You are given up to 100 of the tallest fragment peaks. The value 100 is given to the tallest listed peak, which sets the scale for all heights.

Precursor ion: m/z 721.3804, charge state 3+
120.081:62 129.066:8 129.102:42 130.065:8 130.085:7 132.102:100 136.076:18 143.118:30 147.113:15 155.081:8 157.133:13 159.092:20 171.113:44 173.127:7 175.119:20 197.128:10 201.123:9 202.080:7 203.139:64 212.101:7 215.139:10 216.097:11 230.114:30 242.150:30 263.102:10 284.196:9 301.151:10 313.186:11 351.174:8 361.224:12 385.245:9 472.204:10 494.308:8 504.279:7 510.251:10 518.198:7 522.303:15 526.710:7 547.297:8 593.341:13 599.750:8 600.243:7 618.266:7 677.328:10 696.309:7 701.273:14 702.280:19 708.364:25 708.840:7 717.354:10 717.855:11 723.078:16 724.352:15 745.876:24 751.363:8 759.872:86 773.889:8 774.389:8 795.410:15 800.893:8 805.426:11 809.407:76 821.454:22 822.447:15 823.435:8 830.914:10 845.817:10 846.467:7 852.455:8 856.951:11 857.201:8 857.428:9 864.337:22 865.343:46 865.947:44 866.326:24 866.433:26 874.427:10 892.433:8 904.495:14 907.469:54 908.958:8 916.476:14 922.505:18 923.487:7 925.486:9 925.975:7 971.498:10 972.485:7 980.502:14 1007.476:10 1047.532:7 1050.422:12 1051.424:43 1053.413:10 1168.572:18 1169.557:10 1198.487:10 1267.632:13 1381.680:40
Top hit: AVLTHADLTMDVNHVITQAL
Est. probability: 0.99
Elemental formula: C94H156N26O30S
Precursor mass error: -0.4 ppm
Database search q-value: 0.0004
Protein match: Vitellogenin domain-containing protein (apobb.1, A0A8C4GX89)
Precursor neutral mass: 2161.119 Da
Specificity: one end was not made by the enzyme
Identified fragments: 132.102 y1; 143.118 a2; 171.113 b2; 197.128 int(LT-18); 203.139 y2; 212.101 int(TQ-18); 215.139 int(LT); 230.114 int(TQ); 284.196 b3; 301.151 int(TQA); 313.186 y3-18; 385.245 b4; 494.308 a5; 522.303 b5; 593.341 b6; 708.364 b7; 751.363 b14-17(2+); 759.872 b14(2+); 800.893 b15-17(2+); 809.407 b15(2+); 821.454 b8; 856.951 b16-18(2+); 857.428 b16-17(2+); 865.947 b16(2+); 904.495 b9-18; 907.469 b17-18(2+); 916.476 b17(2+); 922.505 b9; 971.498 b18-18(2+); 980.502 b18(2+); 1168.572 b11; 1267.632 b12; 1381.680 b13

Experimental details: Sample origin: Dicentrarchus labrax. Conditions of this sample: material: blood serum. The protease used was trypsin. Recorded on Orbitrap Exploris 480.